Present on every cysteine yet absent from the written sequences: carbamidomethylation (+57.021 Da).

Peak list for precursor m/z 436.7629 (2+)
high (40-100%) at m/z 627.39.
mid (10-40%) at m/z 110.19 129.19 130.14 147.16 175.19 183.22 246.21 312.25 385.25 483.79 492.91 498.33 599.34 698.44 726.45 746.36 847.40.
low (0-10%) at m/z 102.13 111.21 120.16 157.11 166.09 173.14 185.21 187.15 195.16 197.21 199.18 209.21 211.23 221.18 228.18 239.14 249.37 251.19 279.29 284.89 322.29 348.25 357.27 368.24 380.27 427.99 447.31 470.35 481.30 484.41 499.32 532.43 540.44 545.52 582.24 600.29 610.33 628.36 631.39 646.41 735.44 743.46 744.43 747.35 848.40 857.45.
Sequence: KRNPMVK (0.60); else RVEIEVK (0.15)
Measured neutral mass: 871.511 Da
Ions assigned, assuming the first: 129.19 y(1)-H2O, 147.16 y(1), 228.18 y(2)-H2O, 246.21 y(2), 610.33 b(5)-NH3, 627.39 b(5), 628.36 b(5) isotope, 698.44 a(6), 726.45 b(6), 744.43 y(6)

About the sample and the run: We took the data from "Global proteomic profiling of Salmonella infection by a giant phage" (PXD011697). The study asks whether mass spectrometry can characterise the proteome of the giant Salmonella phage SPN3US during liquid infection of Salmonella Typhimurium. Cultures were infected with phage or mock-infected with buffer and sampled at several time points after infection. Whole-cell proteins were separated by SDS-PAGE and each lane was cut into slices for LC-MS/MS. The sample: organism: Salmonella enterica serovar Typhimurium; material: cells; medium: M9CA medium with glucose. Protein cleavage by trypsin. Source instrument: Orbitrap Fusion Lumos. Fragment m/z values are accurate only to about 0.5.